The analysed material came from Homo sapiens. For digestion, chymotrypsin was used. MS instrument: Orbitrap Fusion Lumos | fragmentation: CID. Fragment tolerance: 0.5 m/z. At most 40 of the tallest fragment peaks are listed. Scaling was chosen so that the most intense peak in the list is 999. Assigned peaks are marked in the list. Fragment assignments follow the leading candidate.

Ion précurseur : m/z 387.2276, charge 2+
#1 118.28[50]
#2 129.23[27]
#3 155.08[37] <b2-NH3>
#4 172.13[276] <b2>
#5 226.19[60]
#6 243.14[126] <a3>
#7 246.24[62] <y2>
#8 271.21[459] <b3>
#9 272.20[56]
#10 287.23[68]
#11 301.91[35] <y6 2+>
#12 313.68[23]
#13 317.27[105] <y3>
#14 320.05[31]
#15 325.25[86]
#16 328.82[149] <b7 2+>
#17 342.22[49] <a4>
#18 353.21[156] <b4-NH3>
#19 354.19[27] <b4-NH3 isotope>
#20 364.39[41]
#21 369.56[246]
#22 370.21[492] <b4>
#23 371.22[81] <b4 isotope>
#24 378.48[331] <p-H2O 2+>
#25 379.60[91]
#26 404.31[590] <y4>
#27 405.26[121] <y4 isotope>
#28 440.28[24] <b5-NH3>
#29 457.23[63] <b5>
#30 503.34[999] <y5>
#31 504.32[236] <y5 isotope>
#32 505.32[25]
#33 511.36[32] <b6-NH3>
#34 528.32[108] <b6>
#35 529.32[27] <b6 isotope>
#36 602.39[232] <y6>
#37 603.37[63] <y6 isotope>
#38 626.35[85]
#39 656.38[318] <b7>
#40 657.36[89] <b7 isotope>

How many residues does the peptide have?
Number of residues: 8.

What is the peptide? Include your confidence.
GNVVSAKV [secure, 99%]

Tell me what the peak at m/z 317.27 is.
It is y3 at m/z 317.27: the last 3 residues (AKV), charge 1+.

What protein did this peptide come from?
CUGBP Elav-like family member 1 (CELF1, Q92879), residues 425 to 432.

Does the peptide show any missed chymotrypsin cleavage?
No site was missed.

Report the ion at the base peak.
The identity of the m/z 503.34 peak is y5: the last 5 residues (VSAKV), charge 1+.